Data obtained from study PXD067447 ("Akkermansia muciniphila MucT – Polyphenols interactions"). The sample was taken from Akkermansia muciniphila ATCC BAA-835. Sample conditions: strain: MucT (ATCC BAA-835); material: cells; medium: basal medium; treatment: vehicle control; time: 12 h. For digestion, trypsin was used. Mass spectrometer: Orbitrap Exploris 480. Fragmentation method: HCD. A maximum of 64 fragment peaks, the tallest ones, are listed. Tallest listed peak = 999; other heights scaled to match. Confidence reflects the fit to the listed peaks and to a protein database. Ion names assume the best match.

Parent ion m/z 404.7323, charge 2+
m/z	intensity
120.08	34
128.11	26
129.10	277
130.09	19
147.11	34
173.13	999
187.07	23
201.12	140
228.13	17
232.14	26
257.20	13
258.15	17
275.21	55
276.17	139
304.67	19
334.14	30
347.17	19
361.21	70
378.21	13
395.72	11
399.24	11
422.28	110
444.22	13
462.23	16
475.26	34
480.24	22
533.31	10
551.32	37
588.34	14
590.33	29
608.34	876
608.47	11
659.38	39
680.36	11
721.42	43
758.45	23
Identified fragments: 120.08 = imm F | 129.10 = y1-H2O | 130.09 = y1-NH3 | 147.11 = y1 | 173.13 = a2 | 187.07 = int GE | 201.12 = b2 | 257.20 = y2-H2O | 258.15 = b3 | 275.21 = y2 | 276.17 = int FK | 304.67 = y5++ | 334.14 = int GEF | 361.21 = y6++ | 395.72 = prec-H2O++ | 422.28 = y3 | 462.23 = int GEFK | 533.31 = y4-H2O | 551.32 = y4 | 590.33 = y5-H2O | 608.34 = y5 | 721.42 = y6
Peptide matches:
1. SLGEFKK (99%)
Theoretical neutral mass: 807.4491 Da; Bonds covered: 6 of 6; Protein: Sec-independent protein translocase protein TatA (tatA, B2UMD4); Protein positions: 41-47; Measured neutral mass: 807.450 Da; Residues whose order the peaks leave open: none
Another precursor seems to contribute: KVQVVALKDGR (3+, m/z 404.92): 232.14 = y2 | 347.17 = y3 | 475.26 = y4 | 659.38 = y6 | 758.45 = y7